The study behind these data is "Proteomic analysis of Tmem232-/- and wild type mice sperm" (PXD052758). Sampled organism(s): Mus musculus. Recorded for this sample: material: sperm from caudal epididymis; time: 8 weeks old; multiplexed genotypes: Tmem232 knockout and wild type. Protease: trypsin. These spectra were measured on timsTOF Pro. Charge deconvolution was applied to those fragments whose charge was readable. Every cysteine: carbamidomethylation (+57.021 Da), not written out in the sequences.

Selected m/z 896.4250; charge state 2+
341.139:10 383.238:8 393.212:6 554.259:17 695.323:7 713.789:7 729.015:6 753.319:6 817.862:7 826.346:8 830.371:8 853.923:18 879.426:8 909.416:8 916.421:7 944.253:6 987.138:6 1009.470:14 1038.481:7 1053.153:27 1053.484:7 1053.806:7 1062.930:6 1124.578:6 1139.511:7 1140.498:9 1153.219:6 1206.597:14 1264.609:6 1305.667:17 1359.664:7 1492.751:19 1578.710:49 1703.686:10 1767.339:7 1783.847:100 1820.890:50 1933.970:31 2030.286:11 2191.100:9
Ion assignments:
1578.710 y13
554.259 b5
909.416 y7
1139.511 y9
695.323 y5
Top hit: VNPDQVETDVGNYWR (very likely, 90%)
Formula: C78H114N22O27
Theoretical neutral mass: 1790.8224 Da
Error: +7.3 ppm
Intensity explained: 15%
Bonds covered: 5 of 14
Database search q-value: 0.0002
Source protein: Dynein axonemal heavy chain 7 (Dnah7c, A0A087WR13)
Residues: 791-805
Precursor neutral mass: 1790.835 Da